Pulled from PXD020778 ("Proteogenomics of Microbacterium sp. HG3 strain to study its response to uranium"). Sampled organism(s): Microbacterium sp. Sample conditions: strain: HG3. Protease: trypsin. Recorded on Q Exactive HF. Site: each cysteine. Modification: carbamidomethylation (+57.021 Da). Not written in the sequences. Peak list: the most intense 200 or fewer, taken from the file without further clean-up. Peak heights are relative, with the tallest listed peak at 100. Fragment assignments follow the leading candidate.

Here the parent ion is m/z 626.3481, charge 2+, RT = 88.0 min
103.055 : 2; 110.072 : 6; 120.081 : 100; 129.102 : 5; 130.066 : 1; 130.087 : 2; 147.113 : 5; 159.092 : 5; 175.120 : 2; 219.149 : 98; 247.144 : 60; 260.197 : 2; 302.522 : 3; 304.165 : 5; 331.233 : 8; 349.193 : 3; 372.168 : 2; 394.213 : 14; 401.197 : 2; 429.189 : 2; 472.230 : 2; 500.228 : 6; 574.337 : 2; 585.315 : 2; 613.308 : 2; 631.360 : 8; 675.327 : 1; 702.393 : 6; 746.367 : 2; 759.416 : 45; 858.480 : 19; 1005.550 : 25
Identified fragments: imm F = 120.081; y1-H2O = 129.102; y1-NH3 = 130.087; y1 = 147.113; imm W = 159.092; a2 = 219.149; b2 = 247.144; y2 = 260.197; int FVG = 304.165; y3 = 331.233; int AGGW = 372.168; b3 = 394.213; y5 = 574.337; y6 = 631.360; y7 = 702.393; y8 = 759.416; y9 = 858.480; y10 = 1005.550
Possible peptides:
  FVFVGAGGWALK (prob. 0.99)
PTMs: none; Theoretical neutral mass: 1250.6812 Da; Order not fixed by the main ion series: F1-V2, G8-W9